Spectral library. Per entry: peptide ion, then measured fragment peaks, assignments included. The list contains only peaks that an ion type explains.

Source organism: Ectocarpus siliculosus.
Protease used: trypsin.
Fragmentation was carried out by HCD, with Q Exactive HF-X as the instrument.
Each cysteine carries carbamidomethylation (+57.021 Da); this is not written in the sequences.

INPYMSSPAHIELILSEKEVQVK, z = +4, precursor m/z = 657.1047
200.140; 38 = a2,
211.109; 40 = b2-NH3,
228.135; 100 = b2,
473.307; 25 = y4,
600.323; 76 = y21++++,
600.573; 70 = y21++++ isotope,
602.356; 28 = y5,
611.692; 31 = y16+++,
612.024; 49 = y16+++ isotope,
640.698; 26 = y17+++,
669.708; 27 = y18+++,
713.390; 72 = y19+++,
767.743; 28 = y20+++,
768.076; 50 = y20+++ isotope,
917.025; 62 = y16++,
946.525; 70 = y8,
960.561; 32 = y17++,
1004.062; 79 = y18++,
1059.610; 56 = y9,
1069.582; 71 = y19++,
1414.811; 25 = y12
Reliability: 99%